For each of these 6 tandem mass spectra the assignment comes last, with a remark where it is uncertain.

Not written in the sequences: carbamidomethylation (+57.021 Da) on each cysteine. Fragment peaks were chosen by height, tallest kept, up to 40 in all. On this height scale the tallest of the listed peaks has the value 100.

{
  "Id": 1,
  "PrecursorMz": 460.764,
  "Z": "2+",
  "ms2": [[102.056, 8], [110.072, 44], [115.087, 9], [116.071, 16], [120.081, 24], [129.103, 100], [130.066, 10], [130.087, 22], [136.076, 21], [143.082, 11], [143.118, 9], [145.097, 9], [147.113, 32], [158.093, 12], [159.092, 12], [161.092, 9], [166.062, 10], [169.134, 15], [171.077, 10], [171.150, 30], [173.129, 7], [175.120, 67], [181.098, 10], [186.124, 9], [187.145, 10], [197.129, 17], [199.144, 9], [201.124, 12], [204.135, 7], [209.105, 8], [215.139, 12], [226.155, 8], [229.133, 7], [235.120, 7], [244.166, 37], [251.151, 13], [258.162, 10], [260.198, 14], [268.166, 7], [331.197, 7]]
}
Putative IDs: {"STAATLLDK as its M+1 isotope": 0.40, "TLCLKTGK": 0.10}
Observed mass: 919.513 Da (M+1 peak)
Annotated peaks, taking the likeliest candidate:
147.11: y(1)
129.10: y(1)-H2O
130.09: y(1)-NH3
171.08: b(2)-H2O
161.09: a(2)

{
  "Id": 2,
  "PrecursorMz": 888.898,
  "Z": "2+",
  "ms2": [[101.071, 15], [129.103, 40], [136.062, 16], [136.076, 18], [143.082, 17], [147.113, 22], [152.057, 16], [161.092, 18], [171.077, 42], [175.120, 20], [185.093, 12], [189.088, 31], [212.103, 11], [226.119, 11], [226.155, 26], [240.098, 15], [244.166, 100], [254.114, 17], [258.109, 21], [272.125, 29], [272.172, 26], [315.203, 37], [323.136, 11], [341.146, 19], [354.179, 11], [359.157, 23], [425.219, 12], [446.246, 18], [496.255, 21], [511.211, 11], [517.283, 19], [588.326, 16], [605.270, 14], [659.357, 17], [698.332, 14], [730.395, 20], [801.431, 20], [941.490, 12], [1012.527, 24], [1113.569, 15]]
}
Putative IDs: {"TSTSSTTAS(+79.97)AAAAAAMAPK as its M+1 isotope": 0.98}
Intensity explained: 64%
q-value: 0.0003
Taxon: Neurospora crassa
Observed mass: 1775.781 Da (M+1 peak)
Annotated peaks:
147.11: y(1)
244.17: y(2)
315.20: y(3)
446.25: y(4)
517.28: y(5)
588.33: y(6)
659.36: y(7)
730.40: y(8)
801.43: y(9)
189.09: b(2)
129.10: y(1)-H2O
226.16: y(2)-H2O
941.49: y(11)-H3PO4
1012.53: y(12)-H3PO4
1113.57: y(13)-H3PO4
171.08: b(2)-H2O
272.13: b(3)-H2O
359.16: b(4)-H2O
161.09: a(2)
143.08: int. AA

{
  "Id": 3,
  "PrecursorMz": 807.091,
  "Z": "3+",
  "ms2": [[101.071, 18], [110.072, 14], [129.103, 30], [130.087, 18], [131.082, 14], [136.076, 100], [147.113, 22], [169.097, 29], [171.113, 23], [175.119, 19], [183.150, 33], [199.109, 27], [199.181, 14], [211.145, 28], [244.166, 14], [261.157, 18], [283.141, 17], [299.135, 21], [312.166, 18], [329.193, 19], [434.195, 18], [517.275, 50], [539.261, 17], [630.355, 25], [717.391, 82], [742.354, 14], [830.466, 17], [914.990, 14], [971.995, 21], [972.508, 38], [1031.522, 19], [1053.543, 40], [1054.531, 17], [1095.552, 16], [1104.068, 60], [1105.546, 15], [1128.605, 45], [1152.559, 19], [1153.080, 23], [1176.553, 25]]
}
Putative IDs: {"LPTYNNYRPAVPSNLSISTPGR as its M+2 isotope": 0.99}
Intensity explained: 61%
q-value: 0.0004
Taxon: Neurospora crassa
Observed mass: 2418.251 Da (M+2 peak)
Annotated peaks:
175.12: y(1)
329.19: y(3)
517.28: y(5)
630.36: y(6)
717.39: y(7)
1128.61: y(11)
914.99: y(17)(2+)
1053.54: y(19)(2+)
1104.07: y(20)(2+)
211.15: b(2)
312.17: y(3)-NH3
1095.55: y(20)-NH3(2+)
183.15: a(2)
169.10: int. PA
171.11: int. AV
199.11: int. PT
299.14: int. PSN
136.08: imm. Y

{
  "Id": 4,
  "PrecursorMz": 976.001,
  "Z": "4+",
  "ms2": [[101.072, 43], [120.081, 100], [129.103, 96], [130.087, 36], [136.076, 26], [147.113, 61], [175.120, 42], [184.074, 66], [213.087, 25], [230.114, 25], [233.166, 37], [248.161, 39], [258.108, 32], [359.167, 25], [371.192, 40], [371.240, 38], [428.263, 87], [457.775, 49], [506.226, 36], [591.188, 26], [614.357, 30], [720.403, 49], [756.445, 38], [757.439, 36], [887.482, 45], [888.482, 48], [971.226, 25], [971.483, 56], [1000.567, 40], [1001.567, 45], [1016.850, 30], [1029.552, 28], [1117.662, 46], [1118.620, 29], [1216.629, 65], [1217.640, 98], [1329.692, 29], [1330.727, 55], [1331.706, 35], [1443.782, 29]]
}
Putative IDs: {"QSCYSLIHEVLDRLEIESASEPDVVDGRPTLAATK as its M+2 isotope": 0.55}
Observed mass: 3899.975 Da (M+2 peak)
Annotated peaks:
147.11: y(1)
248.16: y(2)
457.78: y(9)(2+)
614.36: y(12)(2+)
720.40: y(14)(2+)
129.10: y(1)-H2O
130.09: y(1)-NH3
101.07: a(1)
371.19: int. VVDG
136.08: imm. Y

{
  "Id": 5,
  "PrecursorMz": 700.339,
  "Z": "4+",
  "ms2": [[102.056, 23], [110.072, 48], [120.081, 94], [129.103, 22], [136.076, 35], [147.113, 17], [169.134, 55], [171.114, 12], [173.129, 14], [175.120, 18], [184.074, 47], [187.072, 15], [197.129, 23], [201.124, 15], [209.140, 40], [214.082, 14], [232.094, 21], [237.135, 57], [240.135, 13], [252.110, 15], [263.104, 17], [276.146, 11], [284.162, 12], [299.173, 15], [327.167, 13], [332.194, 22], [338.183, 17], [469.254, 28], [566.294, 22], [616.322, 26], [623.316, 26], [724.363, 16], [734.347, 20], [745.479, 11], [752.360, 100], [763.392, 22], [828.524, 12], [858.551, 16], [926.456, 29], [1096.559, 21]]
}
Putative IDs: {"HVTIDGEPVSGSLFDFGLYFFHNAK as its M+1 isotope": 0.90}
Intensity explained: 84%
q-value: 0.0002
Taxon: Neurospora crassa
Observed mass: 2797.327 Da (M+1 peak)
Annotated peaks:
147.11: y(1)
332.19: y(3)
469.25: y(4)
616.32: y(5)
763.39: y(6)
926.46: y(7)
1096.56: y(9)
237.14: b(2)
338.18: b(3)
566.29: b(5)
623.32: b(6)
752.36: b(7)
129.10: y(1)-H2O
201.12: y(2)-NH3
734.35: b(7)-H2O
209.14: a(2)
724.36: a(7)
169.13: int. PV-CO
171.11: int. GL
187.07: int. GE
197.13: int. PV
214.08: int. SGS-H2O
232.09: int. SGS
252.11: int. HN
263.10: int. FD
284.16: int. PVS
102.06: imm. E
110.07: imm. H
120.08: imm. F
136.08: imm. Y

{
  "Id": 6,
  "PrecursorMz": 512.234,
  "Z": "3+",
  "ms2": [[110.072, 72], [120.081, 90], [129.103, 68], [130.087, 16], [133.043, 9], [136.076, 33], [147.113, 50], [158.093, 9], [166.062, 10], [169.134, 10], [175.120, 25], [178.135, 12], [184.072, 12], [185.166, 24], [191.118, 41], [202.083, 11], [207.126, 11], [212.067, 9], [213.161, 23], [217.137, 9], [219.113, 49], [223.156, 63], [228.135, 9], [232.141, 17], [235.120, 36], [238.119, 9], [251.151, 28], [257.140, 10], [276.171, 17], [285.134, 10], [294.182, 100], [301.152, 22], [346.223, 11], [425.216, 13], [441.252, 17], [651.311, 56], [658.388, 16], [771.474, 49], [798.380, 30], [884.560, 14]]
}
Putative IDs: {"NNLCPHFPEYSR as its M+1 isotope": 0.75}
Observed mass: 1533.680 Da (M+1 peak)
Annotated peaks:
175.12: y(1)
425.22: y(3)
651.31: y(5)
798.38: y(6)
158.09: y(1)-NH3
212.07: b(2)-NH3
110.07: imm. H
120.08: imm. F
133.04: imm. C(cam)
136.08: imm. Y

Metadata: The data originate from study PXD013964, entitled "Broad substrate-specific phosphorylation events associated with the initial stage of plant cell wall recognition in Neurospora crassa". The sample was taken from Neurospora crassa. Digest: trypsin. Run on Q Exactive.